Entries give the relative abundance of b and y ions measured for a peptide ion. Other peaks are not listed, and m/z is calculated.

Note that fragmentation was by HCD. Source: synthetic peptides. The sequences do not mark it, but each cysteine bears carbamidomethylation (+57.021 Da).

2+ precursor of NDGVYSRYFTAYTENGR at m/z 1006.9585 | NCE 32
	175.119; I=0.06 (y1)
	230.077; I=0.04 (b2)
	232.140; I=0.03 (y2)
	287.099; I=0.09 (b3)
	346.183; I=0.14 (y3)
	386.167; I=0.08 (b4)
	576.274; I=0.03 (y5)
	739.337; I=0.03 (y6)
	792.363; I=0.04 (b7)
	810.374; I=0.03 (y7)
	892.424; I=1.00 (y15++)
	911.422; I=0.09 (y8)
	1058.490; I=0.06 (y9)
	1221.553; I=0.08 (y10)

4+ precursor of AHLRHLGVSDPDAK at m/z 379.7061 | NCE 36
	147.113; I=0.53 (y1)
	209.103; I=0.73 (b2)
	215.618; I=0.47 (y4++)
	218.150; I=1.00 (y2)
	262.489; I=0.02 (b7+++)
	308.177; I=0.46 (b5++)
	322.187; I=0.10 (b3)
	333.177; I=0.47 (y3)
	364.719; I=0.24 (b6++)
	393.230; I=0.95 (b7++)
	430.230; I=0.60 (y4)
	442.764; I=0.09 (b8++)
	478.288; I=0.32 (b4)
	486.280; I=0.02 (b9++)
	543.794; I=0.04 (b10++)
	615.347; I=0.64 (b5)
	728.431; I=0.06 (b6)
	785.453; I=0.22 (b7)

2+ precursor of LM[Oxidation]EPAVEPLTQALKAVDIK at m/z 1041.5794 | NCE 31
	147.113; I=0.15 (y1)
	260.197; I=0.47 (y2)
	261.127; I=0.58 (b2)
	375.224; I=0.20 (y3)
	390.169; I=0.67 (b3)
	474.292; I=0.06 (y4)
	545.329; I=0.24 (y5)
	558.259; I=0.24 (b5)
	648.898; I=0.12 (y12++)
	657.328; I=0.48 (b6)
	673.424; I=0.21 (y6)
	713.419; I=0.04 (y13++)
	786.370; I=0.41 (b7)
	786.508; I=0.10 (y7)
	846.998; I=0.61 (y16++)
	857.545; I=0.04 (y8)
	911.520; I=0.13 (y17++)
	1086.652; I=0.14 (y10)
	1296.789; I=1.00 (y12)
	1425.831; I=0.43 (y13)
	1524.900; I=0.06 (y14)

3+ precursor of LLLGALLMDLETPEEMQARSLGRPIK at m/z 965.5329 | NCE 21
	227.175; I=0.58 (b2)
	340.259; I=0.15 (b3)
	397.281; I=0.11 (b4)
	468.318; I=0.65 (b5)
	581.402; I=0.89 (b6)
	694.486; I=0.63 (b7)
	806.435; I=0.35 (y14++)
	825.527; I=0.18 (b8)
	921.481; I=0.39 (y16++)
	940.554; I=0.23 (b9)
	978.023; I=0.37 (y17++)
	1035.536; I=0.70 (y18++)
	1053.638; I=0.13 (b10)
	1101.056; I=1.00 (y19++)
	1157.598; I=0.54 (y20++)
	1214.140; I=0.32 (y21++)
	1278.170; I=0.20 (y23++)
	1334.712; I=0.17 (y24++)

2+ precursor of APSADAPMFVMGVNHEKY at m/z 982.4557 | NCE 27
	169.097; I=0.16 (b2)
	256.129; I=0.09 (b3)
	310.176; I=0.17 (y2)
	327.166; I=0.13 (b4)
	442.193; I=0.58 (b5)
	513.230; I=0.44 (b6)
	576.278; I=0.11 (y4)
	690.321; I=0.28 (y5)
	726.344; I=0.22 (y12++)
	761.863; I=0.11 (y13++)
	846.410; I=0.31 (y7)
	854.895; I=0.10 (y15++)
	898.411; I=0.13 (y16++)
	946.937; I=0.47 (y17++)
	977.451; I=0.38 (y8)
	987.460; I=0.11 (b10)
	1076.519; I=0.20 (y9)
	1118.501; I=0.08 (b11)
	1223.588; I=0.13 (y10)
	1354.628; I=0.12 (y11)
	1451.681; I=1.00 (y12)
	1522.718; I=0.19 (y13)
	1637.745; I=0.13 (y14)

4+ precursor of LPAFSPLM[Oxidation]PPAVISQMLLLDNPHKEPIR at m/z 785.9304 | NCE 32
	175.119; I=0.12 (y1)
	211.144; I=0.10 (b2)
	282.181; I=0.05 (b3)
	385.256; I=0.26 (y3)
	390.230; I=0.08 (y6++)
	429.250; I=0.05 (b4)
	438.756; I=0.11 (y7++)
	495.778; I=0.11 (y8++)
	514.298; I=0.15 (y4)
	516.282; I=0.17 (b5)
	553.291; I=0.11 (y9++)
	609.833; I=0.17 (y10++)
	613.334; I=0.15 (b6)
	642.393; I=0.07 (y5)
	666.375; I=0.23 (y11++)
	668.375; I=0.02 (y17+++)
	722.917; I=0.34 (y12++)
	724.405; I=0.11 (y19+++)
	726.419; I=0.59 (b7)
	756.756; I=1.00 (y20+++)
	779.452; I=0.05 (y6)
	788.437; I=0.26 (y13++)
	805.768; I=0.01 (y21+++)
	843.462; I=0.03 (y22+++)
	852.467; I=0.10 (y14++)
	873.454; I=0.67 (b8)
	876.505; I=0.21 (y7)
	895.983; I=0.49 (y15++)
	952.525; I=0.31 (y16++)
	970.507; I=0.01 (b9)
	990.548; I=0.17 (y8)
	1002.059; I=0.17 (y17++)
	1037.578; I=0.08 (y18++)
	1086.104; I=0.22 (y19++)
	1105.575; I=0.12 (y9)
	1134.630; I=0.58 (y20++)
	1138.597; I=0.09 (b11)
	1208.148; I=0.01 (y21++)
	1218.659; I=0.12 (y10)
	1237.665; I=0.13 (b12)
	1331.743; I=0.07 (y11)
	1350.749; I=0.01 (b13)
	1444.827; I=0.04 (y12)
	1575.868; I=0.02 (y13)
	1790.958; I=0.02 (y15)

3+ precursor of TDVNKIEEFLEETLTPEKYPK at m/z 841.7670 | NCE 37
	147.113; I=0.22 (y1)
	217.082; I=0.54 (b2)
	244.166; I=0.73 (y2)
	268.166; I=0.03 (y4++)
	316.150; I=0.17 (b3)
	381.213; I=0.23 (y6++)
	407.229; I=0.39 (y3)
	430.193; I=0.14 (b4)
	431.737; I=0.06 (y7++)
	465.232; I=0.06 (b8++)
	535.324; I=0.24 (y4)
	538.767; I=0.11 (b9++)
	558.288; I=0.18 (b5)
	595.309; I=0.02 (b10++)
	659.830; I=0.02 (b11++)
	664.366; I=0.08 (y5)
	667.846; I=0.02 (y11++)
	671.372; I=0.31 (b6)
	761.419; I=1.00 (y6)
	774.875; I=0.02 (b13++)
	800.415; I=0.20 (b7)
	862.467; I=0.49 (y7)
	926.964; I=0.03 (y15++)
	929.457; I=0.41 (b8)
	930.467; I=0.18 (b16++)
	975.551; I=0.21 (y8)
	1076.526; I=0.44 (b9)
	1104.575; I=0.03 (y18++)
	1189.610; I=0.15 (b10)
	1205.641; I=0.16 (y10)
	1318.652; I=0.07 (b11)
	1334.684; I=0.09 (y11)
	1594.836; I=0.02 (y13)

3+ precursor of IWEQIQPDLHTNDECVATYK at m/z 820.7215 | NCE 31
	147.113; I=0.26 (y1)
	300.171; I=1.00 (b2)
	310.176; I=0.44 (y2)
	411.224; I=0.39 (y3)
	429.213; I=0.23 (b3)
	482.261; I=0.32 (y4)
	557.272; I=0.27 (b4)
	581.329; I=0.09 (y5)
	669.293; I=0.19 (y11++)
	670.356; I=0.06 (b5)
	725.835; I=0.19 (y12++)
	741.360; I=0.12 (y6)
	783.349; I=0.04 (y13++)
	798.414; I=0.04 (b6)
	831.875; I=0.95 (y14++)
	860.402; I=0.05 (b14++)
	870.403; I=0.20 (y7)
	895.904; I=0.04 (y15++)
	952.446; I=0.15 (y16++)
	985.430; I=0.08 (y8)
	1016.476; I=0.10 (y17++)
	1080.997; I=0.31 (y18++)
	1099.472; I=0.20 (y9)
	1174.037; I=0.03 (y19++)
	1200.520; I=0.41 (y10)
	1337.579; I=0.23 (y11)
	1450.663; I=0.12 (y12)
	1565.690; I=0.03 (y13)
	1662.743; I=0.37 (y14)

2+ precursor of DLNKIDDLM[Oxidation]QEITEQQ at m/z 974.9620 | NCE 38
	147.076; I=1.00 (y1)
	229.118; I=0.33 (b2)
	275.135; I=0.31 (y2)
	343.161; I=0.18 (b3)
	471.256; I=0.17 (b4)
	505.225; I=0.05 (y4)
	584.340; I=0.38 (b5)
	666.311; I=0.06 (b11++)
	699.367; I=0.29 (b6)
	814.394; I=0.21 (b7)
	927.478; I=0.15 (b8)
	1074.514; I=0.07 (b9)
	1331.615; I=0.05 (b11)